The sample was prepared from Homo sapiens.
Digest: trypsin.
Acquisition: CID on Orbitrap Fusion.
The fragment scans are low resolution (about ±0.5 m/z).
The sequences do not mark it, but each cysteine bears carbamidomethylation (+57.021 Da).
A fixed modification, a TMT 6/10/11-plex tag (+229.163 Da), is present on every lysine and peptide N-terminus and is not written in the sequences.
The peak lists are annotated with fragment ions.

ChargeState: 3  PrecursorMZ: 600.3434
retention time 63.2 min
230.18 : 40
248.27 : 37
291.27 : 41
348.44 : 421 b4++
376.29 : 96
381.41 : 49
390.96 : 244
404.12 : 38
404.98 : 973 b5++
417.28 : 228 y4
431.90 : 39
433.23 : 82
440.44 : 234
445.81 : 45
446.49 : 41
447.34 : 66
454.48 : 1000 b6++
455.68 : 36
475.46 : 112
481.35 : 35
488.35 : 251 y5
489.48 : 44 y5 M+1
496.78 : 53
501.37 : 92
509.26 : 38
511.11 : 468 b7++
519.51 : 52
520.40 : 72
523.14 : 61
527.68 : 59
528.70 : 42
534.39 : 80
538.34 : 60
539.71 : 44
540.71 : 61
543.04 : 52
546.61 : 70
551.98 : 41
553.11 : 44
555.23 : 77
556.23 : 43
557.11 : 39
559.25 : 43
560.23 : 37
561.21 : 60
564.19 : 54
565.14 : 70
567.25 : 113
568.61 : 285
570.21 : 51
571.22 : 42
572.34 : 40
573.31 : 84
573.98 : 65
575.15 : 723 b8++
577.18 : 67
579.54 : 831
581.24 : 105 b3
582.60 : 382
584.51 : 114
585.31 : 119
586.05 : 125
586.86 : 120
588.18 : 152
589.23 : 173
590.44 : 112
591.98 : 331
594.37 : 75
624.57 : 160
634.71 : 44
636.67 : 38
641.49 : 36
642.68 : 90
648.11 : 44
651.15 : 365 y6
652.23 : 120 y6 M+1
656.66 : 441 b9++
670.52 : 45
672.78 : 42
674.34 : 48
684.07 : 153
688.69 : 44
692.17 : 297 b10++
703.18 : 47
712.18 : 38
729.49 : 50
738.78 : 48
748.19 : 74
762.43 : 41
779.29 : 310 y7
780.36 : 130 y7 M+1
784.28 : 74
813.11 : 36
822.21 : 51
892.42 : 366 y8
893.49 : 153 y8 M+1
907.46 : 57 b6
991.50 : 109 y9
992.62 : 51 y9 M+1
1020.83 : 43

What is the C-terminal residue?
R, arginine.

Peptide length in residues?
Its length is 14 residues.

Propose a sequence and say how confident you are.
TLHNLVIQYAGQGR
Assignment confidence: firm